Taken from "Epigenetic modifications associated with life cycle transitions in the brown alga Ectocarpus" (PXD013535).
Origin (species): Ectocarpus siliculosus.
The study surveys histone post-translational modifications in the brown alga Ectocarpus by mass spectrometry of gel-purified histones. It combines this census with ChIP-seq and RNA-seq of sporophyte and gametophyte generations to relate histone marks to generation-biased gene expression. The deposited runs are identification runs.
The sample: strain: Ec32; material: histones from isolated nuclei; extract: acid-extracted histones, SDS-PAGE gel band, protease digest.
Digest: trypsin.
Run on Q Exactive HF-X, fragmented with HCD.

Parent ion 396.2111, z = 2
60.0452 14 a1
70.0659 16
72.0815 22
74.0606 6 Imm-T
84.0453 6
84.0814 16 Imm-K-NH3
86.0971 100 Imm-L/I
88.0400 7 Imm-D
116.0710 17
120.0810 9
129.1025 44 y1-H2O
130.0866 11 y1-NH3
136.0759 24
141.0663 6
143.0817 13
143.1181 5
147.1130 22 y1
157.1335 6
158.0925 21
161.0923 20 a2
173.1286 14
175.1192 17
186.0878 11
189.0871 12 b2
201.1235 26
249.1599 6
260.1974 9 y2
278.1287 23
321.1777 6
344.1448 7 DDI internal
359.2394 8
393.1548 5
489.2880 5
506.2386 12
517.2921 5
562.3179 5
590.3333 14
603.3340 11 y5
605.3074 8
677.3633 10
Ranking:
- STDDIIK (0.95)
Formula: C33H58N8O14; Precursor mass error: +0.5 ppm; Share of listed intensity explained: 46%; Cleavages seen: 3 of 6; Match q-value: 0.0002; From protein: DUF4139 domain-containing protein (Esi_0069_0073, D8LRN8); Taxon: Ectocarpus siliculosus; Measured neutral mass: 790.408 Da; Order not shown by the fragments: S1-T2, D3-I5